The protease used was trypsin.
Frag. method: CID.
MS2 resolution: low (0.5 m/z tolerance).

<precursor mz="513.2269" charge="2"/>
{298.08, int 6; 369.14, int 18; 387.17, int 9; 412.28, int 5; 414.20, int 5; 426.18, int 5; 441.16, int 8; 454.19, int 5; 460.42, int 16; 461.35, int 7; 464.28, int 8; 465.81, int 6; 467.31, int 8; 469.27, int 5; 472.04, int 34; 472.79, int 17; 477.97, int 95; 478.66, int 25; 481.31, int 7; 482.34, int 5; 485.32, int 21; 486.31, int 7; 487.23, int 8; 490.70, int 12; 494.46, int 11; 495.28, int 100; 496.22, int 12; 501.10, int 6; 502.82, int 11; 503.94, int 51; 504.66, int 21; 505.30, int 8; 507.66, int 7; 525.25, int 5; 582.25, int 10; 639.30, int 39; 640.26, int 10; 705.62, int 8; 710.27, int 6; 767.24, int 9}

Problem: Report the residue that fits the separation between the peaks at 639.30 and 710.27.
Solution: Observed difference: 70.97. Matching residue: alanine (A). Residue mass: 71.04.

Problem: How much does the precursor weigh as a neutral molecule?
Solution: Result 1024.439 Da; calc: (m/z − 1.00728) × 2.

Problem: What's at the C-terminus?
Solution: Lysine, written K.

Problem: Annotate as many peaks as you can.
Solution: y3 +C[+57.0215]FK at 454.19, y4 +A at 525.25, y5 +G at 582.25, y6 +G at 639.30, y7 +A at 710.27, y8 +G at 767.24, y10 2+ +GG at 441.16, b6 at 387.17, b8 +GG at 501.10, b5-H2O at 298.08, b6-H2O at 369.14, b7-H2O at 426.18, precursor-H2O 2+ at 503.94, y6 isotope at 640.26

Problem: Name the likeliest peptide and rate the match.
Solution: SGGGGAGGAC[+57.0215]FK
Chance of being right: 99%

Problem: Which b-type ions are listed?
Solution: b6 and b8.

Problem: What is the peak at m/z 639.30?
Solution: Ion: y6. m/z: 639.30. Corresponds to the last 6 residues (GGACFK), charge 1+.

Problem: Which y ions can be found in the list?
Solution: y3, y4, y5, y6, y7, y8 and y10.